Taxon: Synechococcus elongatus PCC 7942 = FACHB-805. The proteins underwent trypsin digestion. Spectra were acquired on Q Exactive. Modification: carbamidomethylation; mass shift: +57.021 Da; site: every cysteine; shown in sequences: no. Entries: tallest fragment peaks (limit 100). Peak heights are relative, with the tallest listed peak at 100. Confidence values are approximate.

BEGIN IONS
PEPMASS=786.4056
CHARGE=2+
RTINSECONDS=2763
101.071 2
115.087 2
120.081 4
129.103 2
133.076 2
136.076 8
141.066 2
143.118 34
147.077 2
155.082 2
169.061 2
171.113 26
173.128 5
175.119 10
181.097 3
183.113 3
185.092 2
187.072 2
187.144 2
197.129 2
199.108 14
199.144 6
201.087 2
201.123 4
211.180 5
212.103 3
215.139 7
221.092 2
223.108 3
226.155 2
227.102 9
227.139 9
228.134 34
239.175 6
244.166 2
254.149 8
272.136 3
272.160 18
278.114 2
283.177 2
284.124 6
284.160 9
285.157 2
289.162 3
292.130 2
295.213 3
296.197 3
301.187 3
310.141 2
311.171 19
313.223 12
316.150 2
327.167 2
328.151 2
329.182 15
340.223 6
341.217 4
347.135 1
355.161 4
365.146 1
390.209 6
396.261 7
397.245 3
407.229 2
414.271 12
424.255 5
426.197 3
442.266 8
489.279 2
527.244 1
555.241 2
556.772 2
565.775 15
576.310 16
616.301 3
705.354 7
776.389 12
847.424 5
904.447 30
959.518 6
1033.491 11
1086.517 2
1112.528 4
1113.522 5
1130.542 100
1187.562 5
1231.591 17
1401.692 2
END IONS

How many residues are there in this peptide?
A total of 16 residues.

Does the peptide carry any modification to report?
No modification to report.

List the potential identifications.
GIGLTPEGAAESVTNR
Posterior probability: 0.99

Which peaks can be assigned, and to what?
143.12	a2
169.06	EG-H2O internal
171.11	b2
173.13	VT-CO internal
175.12	y1
181.10	TP-H2O internal
183.11	VT-H2O internal
187.07	EG internal
187.14	LT-CO internal
197.13	LT-H2O internal
199.11	TP internal
201.09	AE internal
201.12	VT internal
215.14	LT internal
227.10	PE internal
228.13	b3
254.15	GLT-H2O internal
272.14	y2-NH3
272.16	GLT internal
284.12	PEG internal
289.16	y2
310.14	TPE-H2O internal
313.22	a4
316.15	ESV internal
328.15	TPE internal
341.22	b4
355.16	PEGA internal
390.21	y3
414.27	a5
424.26	b5-H2O
426.20	PEGAA internal
442.27	b5
489.28	y4
555.24	PEGAAE internal
556.77	y11-H2O²⁺
565.78	y11²⁺
576.31	y5
616.30	y12²⁺
705.35	y6
776.39	y7
847.42	y8
904.45	y9
1033.49	y10
1112.53	y11-H2O
1113.52	y11-NH3
1130.54	y11
1231.59	y12
1401.69	y14